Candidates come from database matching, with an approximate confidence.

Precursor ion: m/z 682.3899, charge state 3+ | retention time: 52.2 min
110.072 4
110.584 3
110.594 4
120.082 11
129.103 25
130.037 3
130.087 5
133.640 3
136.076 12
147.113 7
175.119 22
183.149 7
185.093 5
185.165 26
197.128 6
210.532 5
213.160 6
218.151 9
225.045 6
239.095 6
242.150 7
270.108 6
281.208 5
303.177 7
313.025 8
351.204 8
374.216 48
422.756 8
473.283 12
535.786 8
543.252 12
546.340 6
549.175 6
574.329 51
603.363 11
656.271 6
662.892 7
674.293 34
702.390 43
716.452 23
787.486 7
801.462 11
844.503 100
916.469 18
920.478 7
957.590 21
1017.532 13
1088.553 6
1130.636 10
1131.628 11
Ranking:
* RLYIGLAGLATDVQTVAQR, probability 99%
Mods: none | Calculated monoisotopic mass: 2044.1429 Da | Error: +2.4 ppm | Protein match: Proteasome subunit beta type-3 (PSMB3, P49720) | Protein's organism: Homo sapiens | Neutral mass: 2044.148 Da
Fragment ions:
  844.503 b8
  574.329 y5
  374.216 y3
  702.390 y6
  716.452 b6
  175.119 y1
  957.590 b9
  1017.532 y9
  136.076 Imm-Y
  473.283 y4
  603.363 b5
  801.462 y7
  535.786 y10-H2O^2
  422.756 b8^2
  303.177 y2
  242.150 internal-GLA
  787.486 b7
  546.340 b4

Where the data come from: This one is from Homo sapiens. Fragmentation type: HCD.